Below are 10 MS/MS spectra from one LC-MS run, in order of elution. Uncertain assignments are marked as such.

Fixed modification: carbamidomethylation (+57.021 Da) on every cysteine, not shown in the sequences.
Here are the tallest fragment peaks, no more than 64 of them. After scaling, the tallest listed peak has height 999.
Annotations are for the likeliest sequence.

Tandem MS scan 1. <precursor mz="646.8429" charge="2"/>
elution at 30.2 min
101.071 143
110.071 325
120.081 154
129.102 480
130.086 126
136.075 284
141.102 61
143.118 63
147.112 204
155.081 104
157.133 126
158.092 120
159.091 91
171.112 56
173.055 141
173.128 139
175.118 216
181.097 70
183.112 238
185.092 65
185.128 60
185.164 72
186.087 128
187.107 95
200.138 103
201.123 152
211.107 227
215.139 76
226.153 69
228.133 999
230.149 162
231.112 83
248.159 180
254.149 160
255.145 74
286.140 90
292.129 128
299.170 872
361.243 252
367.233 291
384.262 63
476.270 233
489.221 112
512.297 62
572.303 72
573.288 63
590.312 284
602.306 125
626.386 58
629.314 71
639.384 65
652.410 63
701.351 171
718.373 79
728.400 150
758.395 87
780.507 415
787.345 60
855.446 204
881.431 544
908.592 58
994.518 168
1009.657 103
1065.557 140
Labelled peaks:
| m/z | ion |
|---|---|
| 147.112 | y1 |
| 248.159 | y2 |
| 361.243 | y3 |
| 476.270 | y4 |
| 590.312 | y5 |
| 718.373 | y6 |
| 881.431 | y7 |
| 994.518 | y8 |
| 1065.557 | y9 |
| 228.133 | b2 |
| 299.170 | b3 |
| 129.102 | y1-H2O |
| 130.086 | y1-NH3 |
| 230.149 | y2-H2O |
| 572.303 | y5-H2O |
| 573.288 | y5-NH3 |
| 211.107 | b2-NH3 |
| 200.138 | a2 |
| 157.133 | internal AI-CO |
| 158.092 | internal NA-CO |
| 185.128 | internal AI |
| 186.087 | internal NA |
| 215.139 | internal LT |
| 292.129 | internal YQ |
| 101.071 | imm. Q |
| 136.075 | imm. Y |
Candidates:
#1 LNAIYQNN(deam)LTK: 95%
Molecular formula: C57H93N15O19; Theoretical neutral mass: 1291.6772 Da; Explained intensity: 57%; Residues whose order the peaks leave open: L1-N2

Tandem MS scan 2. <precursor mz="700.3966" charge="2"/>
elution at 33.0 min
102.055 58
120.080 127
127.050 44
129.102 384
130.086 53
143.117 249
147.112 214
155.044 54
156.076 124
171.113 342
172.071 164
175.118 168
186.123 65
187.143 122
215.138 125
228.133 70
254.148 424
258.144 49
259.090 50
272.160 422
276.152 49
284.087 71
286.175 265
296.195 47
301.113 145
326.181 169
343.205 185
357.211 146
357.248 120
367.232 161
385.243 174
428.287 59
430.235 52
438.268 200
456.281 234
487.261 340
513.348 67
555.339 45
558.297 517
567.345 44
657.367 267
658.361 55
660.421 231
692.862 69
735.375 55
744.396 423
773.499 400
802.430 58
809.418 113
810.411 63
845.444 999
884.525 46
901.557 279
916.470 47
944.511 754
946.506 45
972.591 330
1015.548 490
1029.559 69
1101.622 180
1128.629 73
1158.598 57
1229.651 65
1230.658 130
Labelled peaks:
| m/z | ion |
|---|---|
| 175.118 | y1 |
| 343.205 | y3 |
| 430.235 | y4 |
| 487.261 | y5 |
| 558.297 | y6 |
| 657.367 | y7 |
| 744.396 | y8 |
| 845.444 | y9 |
| 944.511 | y10 |
| 1015.548 | y11 |
| 1128.629 | y12 |
| 171.113 | b2 |
| 272.160 | b3 |
| 385.243 | b4 |
| 456.281 | b5 |
| 555.339 | b6 |
| 326.181 | y3-NH3 |
| 254.148 | b3-H2O |
| 367.232 | b4-H2O |
| 438.268 | b5-H2O |
| 143.117 | a2 |
| 357.248 | a4 |
| 428.287 | a5 |
| 187.143 | internal TL-CO |
| 215.138 | internal TL |
| 228.133 | internal VAG |
| 258.144 | internal SVA |
| 286.175 | internal TLA |
Candidates:
#1 AVTLAVTSVAGSPAR: 99%
Molecular formula: C60H106N18O20; Theoretical neutral mass: 1398.7831 Da; Explained intensity: 64%; Residues whose order the peaks leave open: A1-V2, P13-A14

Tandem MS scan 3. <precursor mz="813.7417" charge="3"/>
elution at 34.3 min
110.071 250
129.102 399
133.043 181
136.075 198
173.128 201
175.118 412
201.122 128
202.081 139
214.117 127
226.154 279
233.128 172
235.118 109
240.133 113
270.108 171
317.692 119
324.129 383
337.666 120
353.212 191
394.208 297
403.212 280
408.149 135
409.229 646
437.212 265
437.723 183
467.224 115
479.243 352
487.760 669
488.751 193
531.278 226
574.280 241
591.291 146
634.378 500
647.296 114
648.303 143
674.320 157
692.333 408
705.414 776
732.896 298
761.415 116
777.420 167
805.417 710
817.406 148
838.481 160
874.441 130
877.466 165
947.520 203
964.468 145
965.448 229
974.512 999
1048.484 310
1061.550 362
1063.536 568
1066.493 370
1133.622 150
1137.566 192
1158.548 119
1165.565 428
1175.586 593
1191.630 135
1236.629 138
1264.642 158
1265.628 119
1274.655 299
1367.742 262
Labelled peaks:
| m/z | ion |
|---|---|
| 175.118 | y1 |
| 409.229 | y3 |
| 634.378 | y5 |
| 317.692 | y5^2+ |
| 705.414 | y6 |
| 353.212 | y6^2+ |
| 877.466 | y8 |
| 974.512 | y9 |
| 487.760 | y9^2+ |
| 1061.550 | y10 |
| 531.278 | y10^2+ |
| 1175.586 | y11 |
| 1274.655 | y12 |
| 874.441 | y16^2+ |
| 591.291 | b5 |
| 692.333 | b6 |
| 805.417 | b7 |
| 403.212 | b7^2+ |
| 965.448 | b8 |
| 1066.493 | b9 |
| 1165.565 | b10 |
| 1264.642 | b11 |
| 479.243 | y9-NH3^2+ |
| 674.320 | b6-H2O |
| 337.666 | b6-H2O^2+ |
| 394.208 | b7-H2O^2+ |
| 1048.484 | b9-H2O |
| 574.280 | b10-H2O^2+ |
| 777.420 | a7 |
| 1137.566 | a10 |
| 1236.629 | a11 |
| 173.128 | internal TV-CO |
| 201.122 | internal TV |
| 202.081 | internal NS |
| 214.117 | internal VN |
| 226.154 | internal PK |
| 235.118 | internal PH |
| 270.108 | internal PGD |
| 110.071 | imm. H |
| 133.043 | imm. C(cam) |
Candidates:
#1 RDAFTTICTVVNSPGDAPKPHR: 99%
Molecular formula: C104H167N33O33S; Theoretical neutral mass: 2438.2125 Da; Explained intensity: 72%; Residues whose order the peaks leave open: R1-T5, G15-D16, P18-K19, P20-H21

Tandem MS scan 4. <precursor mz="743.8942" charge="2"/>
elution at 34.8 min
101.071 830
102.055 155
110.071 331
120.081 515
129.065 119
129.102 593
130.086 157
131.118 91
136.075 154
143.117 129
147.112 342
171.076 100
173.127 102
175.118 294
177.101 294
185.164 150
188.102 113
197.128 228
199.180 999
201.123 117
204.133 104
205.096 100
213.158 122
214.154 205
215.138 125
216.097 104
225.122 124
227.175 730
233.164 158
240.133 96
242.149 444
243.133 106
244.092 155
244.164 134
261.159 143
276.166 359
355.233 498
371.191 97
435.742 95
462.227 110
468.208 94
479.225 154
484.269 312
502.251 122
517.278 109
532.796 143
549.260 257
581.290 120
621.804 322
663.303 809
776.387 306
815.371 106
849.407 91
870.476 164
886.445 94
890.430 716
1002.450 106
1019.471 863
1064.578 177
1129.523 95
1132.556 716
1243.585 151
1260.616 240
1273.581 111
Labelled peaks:
| m/z | ion |
|---|---|
| 175.118 | y1 |
| 276.166 | y2 |
| 462.227 | y4 |
| 549.260 | y5 |
| 663.303 | y6 |
| 776.387 | y7 |
| 890.430 | y8 |
| 1019.471 | y9 |
| 1132.556 | y10 |
| 1260.616 | y11 |
| 227.175 | b2 |
| 355.233 | b3 |
| 1002.450 | y9-NH3 |
| 1243.585 | y11-NH3 |
| 621.804 | y11-H2O^2+ |
| 1064.578 | b10-H2O |
| 199.180 | a2 |
| 214.154 | internal LQ-CO |
| 215.138 | internal LE-CO |
| 216.097 | internal EN-CO |
| 225.122 | internal LE-H2O |
| 242.149 | internal LQ |
| 243.133 | internal LE |
| 244.092 | internal EN |
| 371.191 | internal QLE |
| 101.071 | imm. Q |
| 102.055 | imm. E |
Candidates:
#1 LLQLENINSGETR: 99%
Molecular formula: C62H107N19O23; Theoretical neutral mass: 1485.7787 Da; Explained intensity: 62%; Residues whose order the peaks leave open: G10-E11

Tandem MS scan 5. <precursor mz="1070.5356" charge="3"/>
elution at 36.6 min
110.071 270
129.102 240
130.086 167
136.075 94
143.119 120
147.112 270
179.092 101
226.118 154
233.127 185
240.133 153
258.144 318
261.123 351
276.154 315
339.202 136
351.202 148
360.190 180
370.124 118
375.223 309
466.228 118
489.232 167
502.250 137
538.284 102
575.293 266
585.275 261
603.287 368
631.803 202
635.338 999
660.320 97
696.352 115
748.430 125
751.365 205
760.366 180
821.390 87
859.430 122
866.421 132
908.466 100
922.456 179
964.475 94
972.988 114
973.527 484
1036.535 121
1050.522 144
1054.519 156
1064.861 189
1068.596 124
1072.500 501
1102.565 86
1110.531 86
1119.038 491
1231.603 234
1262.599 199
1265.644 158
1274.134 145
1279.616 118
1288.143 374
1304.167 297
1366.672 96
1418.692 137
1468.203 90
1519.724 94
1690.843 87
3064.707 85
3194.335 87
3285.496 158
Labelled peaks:
| m/z | ion |
|---|---|
| 147.112 | y1 |
| 276.154 | y2 |
| 375.223 | y3 |
| 538.284 | y4 |
| 635.338 | y5 |
| 748.430 | y6 |
| 973.527 | y8 |
| 1102.565 | y9 |
| 1265.644 | y10 |
| 1366.672 | y11 |
| 1690.843 | y14 |
| 1304.167 | y22^2+ |
| 466.228 | b5 |
| 603.287 | b6 |
| 1050.522 | b10 |
| 1262.599 | b12 |
| 631.803 | b12^2+ |
| 1519.724 | b14 |
| 760.366 | b14^2+ |
| 922.456 | b17^2+ |
| 972.988 | b18^2+ |
| 1054.519 | b19^2+ |
| 1119.038 | b20^2+ |
| 1231.603 | b22^2+ |
| 1288.143 | b23^2+ |
| 129.102 | y1-H2O |
| 130.086 | y1-NH3 |
| 258.144 | y2-H2O |
| 585.275 | b6-H2O |
| 751.365 | b14-H2O^2+ |
| 964.475 | b18-NH3^2+ |
| 1110.531 | b20-NH3^2+ |
| 1279.616 | b23-NH3^2+ |
| 575.293 | a6 |
| 1064.861 | prec-NH3^3+ |
| 226.118 | internal PQ |
| 233.127 | internal PY-CO |
| 261.123 | internal PY |
| 339.202 | internal PQL |
| 360.190 | internal PYV |
| 489.232 | internal PYVE |
| 660.320 | internal PGHRPD |
| 110.071 | imm. H |
| 136.075 | imm. Y |
Candidates:
#1 (pyro)-QPAVSHPGHRPDKEPNLTYEPQLPYVEK: 99%
Molecular formula: C145H217N39O44; Theoretical neutral mass: 3208.5942 Da; Explained intensity: 78%; Residues whose order the peaks leave open: Q1-S5, P7-R10, P11-D12, K13-E14, P15-L17, P21-Q22

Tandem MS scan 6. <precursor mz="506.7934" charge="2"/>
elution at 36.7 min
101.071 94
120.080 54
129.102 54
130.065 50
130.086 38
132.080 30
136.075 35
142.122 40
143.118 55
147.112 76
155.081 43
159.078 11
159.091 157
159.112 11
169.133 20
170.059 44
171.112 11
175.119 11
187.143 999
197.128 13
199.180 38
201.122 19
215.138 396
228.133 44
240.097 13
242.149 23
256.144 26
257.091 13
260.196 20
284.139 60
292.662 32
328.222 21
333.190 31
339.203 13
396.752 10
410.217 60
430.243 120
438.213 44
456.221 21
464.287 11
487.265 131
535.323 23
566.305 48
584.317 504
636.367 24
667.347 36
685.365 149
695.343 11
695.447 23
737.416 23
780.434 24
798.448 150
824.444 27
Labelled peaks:
| m/z | ion |
|---|---|
| 147.112 | y1 |
| 333.190 | y2 |
| 430.243 | y3 |
| 487.265 | y4 |
| 584.317 | y5 |
| 292.662 | y5^2+ |
| 685.365 | y6 |
| 798.448 | y7 |
| 215.138 | b2 |
| 328.222 | b3 |
| 129.102 | y1-H2O |
| 130.086 | y1-NH3 |
| 667.347 | y6-H2O |
| 780.434 | y7-H2O |
| 197.128 | b2-H2O |
| 187.143 | a2 |
| 155.081 | internal PG |
| 256.144 | internal PW-CO |
| 284.139 | internal PW |
| 438.213 | internal PGPW |
| 159.091 | imm. W |
Candidates:
#1 TLITPGPWK: 99%
Molecular formula: C49H77N11O12; Theoretical neutral mass: 1011.5753 Da; Explained intensity: 77%; Residues whose order the peaks leave open: T1-L2
Probable second peptide in the scan: WSTTAGFLK (2+, m/z 505.77): y2 260.196, y4 464.287, y5 535.323, y6 636.367, y7 737.416, y8 824.444

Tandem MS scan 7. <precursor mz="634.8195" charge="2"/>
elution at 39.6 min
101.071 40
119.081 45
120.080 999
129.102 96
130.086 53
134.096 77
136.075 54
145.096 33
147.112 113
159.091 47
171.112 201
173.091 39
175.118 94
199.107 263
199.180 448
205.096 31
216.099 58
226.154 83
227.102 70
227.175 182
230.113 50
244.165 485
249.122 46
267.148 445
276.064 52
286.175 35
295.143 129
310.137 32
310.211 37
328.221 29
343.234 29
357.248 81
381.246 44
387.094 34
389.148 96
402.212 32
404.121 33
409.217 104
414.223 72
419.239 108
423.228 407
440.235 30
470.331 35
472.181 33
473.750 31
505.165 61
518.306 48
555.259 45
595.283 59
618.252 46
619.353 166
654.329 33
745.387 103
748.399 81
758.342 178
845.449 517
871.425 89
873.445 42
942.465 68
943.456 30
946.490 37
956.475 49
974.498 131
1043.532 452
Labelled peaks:
| m/z | ion |
|---|---|
| 147.112 | y1 |
| 244.165 | y2 |
| 357.248 | y3 |
| 470.331 | y4 |
| 745.387 | y6 |
| 873.445 | y7 |
| 974.498 | y8 |
| 295.143 | b2 |
| 129.102 | y1-H2O |
| 130.086 | y1-NH3 |
| 226.154 | y2-H2O |
| 956.475 | y8-H2O |
| 267.148 | a2 |
| 389.148 | internal CDI |
| 404.121 | internal QCD |
| 505.165 | internal TQCD |
| 101.071 | imm. Q |
| 120.080 | imm. F |
Candidates:
#1 FFTQCDILPK: 99%
Molecular formula: C59H89N13O16S; Theoretical neutral mass: 1267.6271 Da; Explained intensity: 40%; Residues whose order the peaks leave open: C5-D6
Probable second peptide in the scan: LITAIYADYAR (2+, m/z 635.34): y1 175.118, b2 227.175, b3 328.221, y3 409.217, y5 595.283, y6 758.342, y7 871.425, y8 942.465

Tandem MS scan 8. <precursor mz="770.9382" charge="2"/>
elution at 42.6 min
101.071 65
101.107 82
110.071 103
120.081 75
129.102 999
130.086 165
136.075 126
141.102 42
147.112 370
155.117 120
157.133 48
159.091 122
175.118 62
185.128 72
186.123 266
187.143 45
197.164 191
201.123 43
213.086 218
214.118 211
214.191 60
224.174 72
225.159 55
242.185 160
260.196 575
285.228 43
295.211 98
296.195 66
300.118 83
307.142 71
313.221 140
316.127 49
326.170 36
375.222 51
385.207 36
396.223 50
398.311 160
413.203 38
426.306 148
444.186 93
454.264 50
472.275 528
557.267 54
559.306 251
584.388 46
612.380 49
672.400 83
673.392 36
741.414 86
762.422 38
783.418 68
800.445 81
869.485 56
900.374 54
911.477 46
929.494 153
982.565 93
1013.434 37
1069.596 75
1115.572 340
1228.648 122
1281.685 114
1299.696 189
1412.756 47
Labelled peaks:
| m/z | ion |
|---|---|
| 147.112 | y1 |
| 260.196 | y2 |
| 375.222 | y3 |
| 472.275 | y4 |
| 559.306 | y5 |
| 672.400 | y6 |
| 800.445 | y7 |
| 929.494 | y8 |
| 1115.572 | y9 |
| 1228.648 | y10 |
| 1299.696 | y11 |
| 1412.756 | y12 |
| 242.185 | b2 |
| 313.221 | b3 |
| 426.306 | b4 |
| 612.380 | b5 |
| 869.485 | b7 |
| 982.565 | b8 |
| 1069.596 | b9 |
| 1281.685 | b11 |
| 129.102 | y1-H2O |
| 130.086 | y1-NH3 |
| 454.264 | y4-H2O |
| 783.418 | y7-NH3 |
| 911.477 | y8-H2O |
| 224.174 | b2-H2O |
| 225.159 | b2-NH3 |
| 295.211 | b3-H2O |
| 296.195 | b3-NH3 |
| 101.107 | a1 |
| 214.191 | a2 |
| 285.228 | a3 |
| 398.311 | a4 |
| 584.388 | a5 |
| 762.422 | prec-NH3^2+ |
| 157.133 | internal LA-CO |
| 185.128 | internal LA |
| 201.123 | internal LS |
| 213.086 | internal PD |
| 300.118 | internal SPD |
| 316.127 | internal WE |
| 326.170 | internal PDI |
| 413.203 | internal LSPD |
| 444.186 | internal WEQ |
| 557.267 | internal IWEQ |
| 101.071 | imm. Q |
| 159.091 | imm. W |
Candidates:
#1 KLAIWEQLSPDIK: 99%
Molecular formula: C72H117N17O20; Theoretical neutral mass: 1539.8661 Da; Explained intensity: 80%; Residues whose order the peaks leave open: none

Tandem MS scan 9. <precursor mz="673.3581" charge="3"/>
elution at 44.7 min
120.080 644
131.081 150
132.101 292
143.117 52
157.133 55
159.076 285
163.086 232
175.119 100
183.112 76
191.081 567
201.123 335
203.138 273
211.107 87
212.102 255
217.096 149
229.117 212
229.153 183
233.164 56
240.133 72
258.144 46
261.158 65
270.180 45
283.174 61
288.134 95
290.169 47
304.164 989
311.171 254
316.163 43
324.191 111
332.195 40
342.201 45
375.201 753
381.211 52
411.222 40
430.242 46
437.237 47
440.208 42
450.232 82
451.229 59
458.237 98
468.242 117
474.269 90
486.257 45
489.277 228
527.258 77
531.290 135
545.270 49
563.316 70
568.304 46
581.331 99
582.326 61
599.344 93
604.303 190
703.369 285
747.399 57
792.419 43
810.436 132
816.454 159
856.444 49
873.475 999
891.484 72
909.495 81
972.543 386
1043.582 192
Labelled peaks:
| m/z | ion |
|---|---|
| 175.119 | y1 |
| 489.277 | y4 |
| 604.303 | y5 |
| 703.369 | y6 |
| 816.454 | y7 |
| 873.475 | y8 |
| 437.237 | y8^2+ |
| 972.543 | y9 |
| 1043.582 | y10 |
| 856.444 | y8-NH3 |
| 159.076 | a2 |
| 270.180 | internal VGL |
| 332.195 | internal FLA |
| 120.080 | imm. F |
Candidates:
#1 GEQ(deam)RSRFLAVGLVDNTVR: 70%
#2 GEQRSRFLAVGLVDNTVR as its M+1 isotope: 20%

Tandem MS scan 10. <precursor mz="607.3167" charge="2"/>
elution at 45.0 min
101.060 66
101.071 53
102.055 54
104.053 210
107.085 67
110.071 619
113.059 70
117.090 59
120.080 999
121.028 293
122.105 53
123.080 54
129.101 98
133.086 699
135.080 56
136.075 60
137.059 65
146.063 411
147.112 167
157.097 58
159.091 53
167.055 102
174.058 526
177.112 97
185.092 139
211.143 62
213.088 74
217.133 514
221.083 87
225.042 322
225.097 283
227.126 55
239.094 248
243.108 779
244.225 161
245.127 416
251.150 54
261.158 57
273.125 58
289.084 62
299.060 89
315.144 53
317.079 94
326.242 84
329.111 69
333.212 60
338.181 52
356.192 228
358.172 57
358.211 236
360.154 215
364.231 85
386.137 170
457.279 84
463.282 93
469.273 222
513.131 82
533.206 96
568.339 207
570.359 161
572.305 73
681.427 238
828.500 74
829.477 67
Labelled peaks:
| m/z | ion |
|---|---|
| 243.108 | y2 |
| 356.192 | y3 |
| 469.273 | y4 |
| 568.339 | y5 |
| 681.427 | y6 |
| 828.500 | y7 |
| 463.282 | y8^2+ |
| 174.058 | b1 |
| 289.084 | b2 |
| 386.137 | b3 |
| 533.206 | b4 |
| 225.097 | y2-H2O |
| 338.181 | y3-H2O |
| 146.063 | a1 |
| 185.092 | internal DP-CO |
| 213.088 | internal DP |
| 217.133 | internal PF-CO |
| 245.127 | internal PF |
| 251.150 | internal LH |
| 261.158 | internal FL |
| 326.242 | internal LVL |
| 358.211 | internal PFL |
| 360.154 | internal DPF |
| 364.231 | internal LLH |
| 457.279 | internal PFLV |
| 104.053 | imm. M |
| 110.071 | imm. H |
| 120.080 | imm. F |
Candidates:
#1 (ac)-MDPFLVLLHS: 99%
Molecular formula: C57H88N12O15S; Theoretical neutral mass: 1212.6213 Da; Explained intensity: 64%; Residues whose order the peaks leave open: H9-S10

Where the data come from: Organism(s): Homo sapiens. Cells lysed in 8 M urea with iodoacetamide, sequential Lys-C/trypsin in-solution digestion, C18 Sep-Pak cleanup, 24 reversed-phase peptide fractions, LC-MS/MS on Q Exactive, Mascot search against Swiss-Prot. Experimental condition: run type: fraction series; strain: HCCLM3; material: cells; health: hepatocellular carcinoma; method: Q Exactive, data-dependent LC-MS/MS. Fragmentation: HCD.